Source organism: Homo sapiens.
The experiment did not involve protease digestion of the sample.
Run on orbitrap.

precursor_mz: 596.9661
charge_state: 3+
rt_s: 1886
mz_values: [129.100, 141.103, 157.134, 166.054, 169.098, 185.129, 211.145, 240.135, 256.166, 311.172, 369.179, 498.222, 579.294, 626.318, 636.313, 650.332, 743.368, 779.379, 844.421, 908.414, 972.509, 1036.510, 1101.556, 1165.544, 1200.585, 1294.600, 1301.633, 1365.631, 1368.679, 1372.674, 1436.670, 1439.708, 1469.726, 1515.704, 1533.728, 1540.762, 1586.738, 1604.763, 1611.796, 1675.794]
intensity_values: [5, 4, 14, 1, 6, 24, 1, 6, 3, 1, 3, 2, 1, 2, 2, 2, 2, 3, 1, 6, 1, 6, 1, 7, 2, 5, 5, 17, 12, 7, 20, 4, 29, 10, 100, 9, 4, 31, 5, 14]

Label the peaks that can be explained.
| m/z | ion |
|---|---|
| 166.054 | y1 +M[Oxidation] |
| 579.294 | y4 +REK |
| 650.332 | y5 +A |
| 779.379 | y6 +E |
| 908.414 | y7 +E |
| 1036.510 | y8 +K |
| 1165.544 | y9 +E |
| 1294.600 | y10 +E |
| 1365.631 | y11 +A |
| 1436.670 | y12 +A |
| 1533.728 | y13 +P |
| 1604.763 | y14 +A |
| 1675.794 | y15 +A |
| 185.129 | b2 +LA |
| 256.166 | b3 +A |
| 844.421 | y7-CH4SO |
| 972.509 | y8-CH4SO |
| 1101.556 | y9-CH4SO |
| 1301.633 | y11-CH4SO |
| 1372.674 | y12-CH4SO |
| 1469.726 | y13-CH4SO |
| 1515.704 | y13-H2O |
| 1540.762 | y14-CH4SO |
| 1586.738 | y14-H2O |
| 1611.796 | y15-CH4SO |
| 157.134 | a2 |
| 141.103 | int AP-CO |
| 169.098 | int AP |
| 240.135 | int AAP |
| 311.172 | int AAPA |
| 369.179 | int PAAE |
| 498.222 | int PAAEE |
| 626.318 | int PAAEEK |

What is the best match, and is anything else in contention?
- LAAPAAEEKEEAREKM[Oxidation]	99%

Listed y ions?
y1, y4, y5, y6, y7, y8, y9, y10, y11, y12, y13, y14 and y15.

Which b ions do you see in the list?
b2 and b3.

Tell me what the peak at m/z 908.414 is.
The peak at m/z 908.414 is the ion y7, which here means the last 7 residues (EEAREKM), charge 1+.

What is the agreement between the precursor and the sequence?
The computed m/z is 596.9647; the error is therefore +2.3 ppm.